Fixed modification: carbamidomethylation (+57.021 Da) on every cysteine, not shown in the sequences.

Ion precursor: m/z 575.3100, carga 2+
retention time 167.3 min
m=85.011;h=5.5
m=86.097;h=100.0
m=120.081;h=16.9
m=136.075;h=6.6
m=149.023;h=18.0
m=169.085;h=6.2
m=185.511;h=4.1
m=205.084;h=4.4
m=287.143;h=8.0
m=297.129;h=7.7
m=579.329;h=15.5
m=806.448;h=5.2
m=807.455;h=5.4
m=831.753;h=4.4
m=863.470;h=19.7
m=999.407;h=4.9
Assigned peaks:
| m/z | ion |
|---|---|
| 579.329 | y5 |
| 806.448 | y8 |
| 863.470 | y9 |
| 287.143 | b2 |
| 86.097 | L/I immonium |
| 120.081 | F immonium |
| 807.455 | y8 isotope |
Hits: {"[+42.0106]-MIGGGIGISFR": "probable, 90%"}
Modifications: acetylation on the N-terminus | Chemical formula: C51H84N14O14S | Mass error: +3.7 ppm | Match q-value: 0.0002 | From protein: Galectin (lec-6, Q9N384) | Protein positions: 1-11 | Neutral mass: 1148.605 Da | Residues the ladder does not order: M1-I2, G4-I6, G7-R11

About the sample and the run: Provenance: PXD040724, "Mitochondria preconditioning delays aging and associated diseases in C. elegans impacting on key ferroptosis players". The sample originates from Caenorhabditis elegans. The sample: material: whole worms; extract: tryptic digest of worm lysate. Digestion enzyme: trypsin. Acquired on Q Exactive.